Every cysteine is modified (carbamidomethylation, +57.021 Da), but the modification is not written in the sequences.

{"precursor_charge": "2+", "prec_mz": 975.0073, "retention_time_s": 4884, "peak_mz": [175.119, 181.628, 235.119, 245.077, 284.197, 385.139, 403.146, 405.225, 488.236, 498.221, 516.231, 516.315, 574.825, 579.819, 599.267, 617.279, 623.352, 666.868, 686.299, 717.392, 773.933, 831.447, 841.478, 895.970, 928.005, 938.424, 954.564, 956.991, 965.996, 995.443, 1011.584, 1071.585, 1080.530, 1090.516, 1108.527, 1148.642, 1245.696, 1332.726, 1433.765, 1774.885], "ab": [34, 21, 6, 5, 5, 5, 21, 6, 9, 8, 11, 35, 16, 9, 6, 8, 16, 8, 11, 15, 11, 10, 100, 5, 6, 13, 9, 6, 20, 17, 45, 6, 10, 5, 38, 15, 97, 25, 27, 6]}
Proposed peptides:
  GTEDITSPHGIPLDLLDR - 0.99
Chemical formula: C84H137N23O30 | Calculated monoisotopic mass: 1947.9902 Da | Mass error: +5.1 ppm | Explained intensity: 93% | Bonds covered: 12 of 17 | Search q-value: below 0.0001 | Organism: Cricetulus griseus | Measured neutral mass: 1948.000 Da | Stretches of unproven order: G1-T2, P12-D14, L15-D17
Fragment annotation:
* 175.119 = y1
* 516.315 = y4
* 841.478 = y7
* 954.564 = y8
* 1011.584 = y9
* 1148.642 = y10
* 574.825 = y10²⁺
* 1245.696 = y11
* 623.352 = y11²⁺
* 1332.726 = y12
* 666.868 = y12²⁺
* 1433.765 = y13
* 717.392 = y13²⁺
* 773.933 = y14²⁺
* 831.447 = y15²⁺
* 895.970 = y16²⁺
* 403.146 = b4
* 516.231 = b5
* 617.279 = b6
* 938.424 = b9
* 995.443 = b10
* 498.221 = b10²⁺
* 1108.527 = b11
* 1774.885 = b17
* 385.139 = b4-H2O
* 599.267 = b6-H2O
* 686.299 = b7-H2O
* 1090.516 = b11-H2O
* 488.236 = a5
* 1080.530 = a11
* 965.996 = parent-H2O²⁺
* 235.119 = int PH
* 245.077 = int ED
* 405.225 = int PHGI

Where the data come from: Organism: Cricetulus griseus. Recorded for this sample: strain: CHO-K1GS (non-antibody producing); material: cell pellet; medium: CD FortiCHO with 4 mM L-glutamine; treatment: cycloheximide before harvest; dose: 100 µg/ml for 5 min; time: 96 h (exponential phase). The proteins were cleaved with trypsin. Measured on Orbitrap Eclipse (HCD).